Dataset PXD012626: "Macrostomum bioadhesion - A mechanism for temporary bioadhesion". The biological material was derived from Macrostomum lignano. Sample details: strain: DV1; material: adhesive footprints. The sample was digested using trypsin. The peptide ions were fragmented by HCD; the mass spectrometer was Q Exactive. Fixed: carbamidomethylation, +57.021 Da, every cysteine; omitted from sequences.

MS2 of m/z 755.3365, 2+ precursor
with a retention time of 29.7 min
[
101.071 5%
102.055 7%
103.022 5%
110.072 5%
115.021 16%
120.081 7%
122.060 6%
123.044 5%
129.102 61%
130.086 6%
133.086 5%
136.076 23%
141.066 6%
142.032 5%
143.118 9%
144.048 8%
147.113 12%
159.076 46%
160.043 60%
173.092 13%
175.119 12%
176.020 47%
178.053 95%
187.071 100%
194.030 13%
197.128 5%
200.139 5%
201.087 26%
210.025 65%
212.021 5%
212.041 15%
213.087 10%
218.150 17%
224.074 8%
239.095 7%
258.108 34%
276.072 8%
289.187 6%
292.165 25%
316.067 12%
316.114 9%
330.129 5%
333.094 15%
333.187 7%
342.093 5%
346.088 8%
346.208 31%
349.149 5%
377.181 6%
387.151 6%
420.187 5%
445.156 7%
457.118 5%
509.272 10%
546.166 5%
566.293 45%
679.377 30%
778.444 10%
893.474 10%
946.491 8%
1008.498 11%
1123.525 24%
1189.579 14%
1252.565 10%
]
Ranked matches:
* DAAEDDDVIGYGAAK - firm
Elemental formula: C63H96N16O27; Monoisotopic mass: 1508.6631 Da; Mass error: -3.1 ppm; Taxon: Macrostomum lignano; Measured neutral mass: 1508.658 Da
Peaks accounted for: 187.071 = b2, 129.102 = y1-H2O, 159.076 = a2, 566.293 = y6, 258.108 = b3, 346.208 = y4, 679.377 = y7, 1123.525 = y11, 136.076 = imm. Y, 218.150 = y2, 147.113 = y1, 1008.498 = y10, 778.444 = y8, 509.272 = y5, 1252.565 = y12, 893.474 = y9, 316.114 = AED internal, 346.088 = DDD internal, 445.156 = DDDV internal, 102.055 = imm. E, 387.151 = b4, 289.187 = y3, 130.086 = y1-NH3, 349.149 = GYGA internal, 200.139 = y2-H2O, 330.129 = DDV internal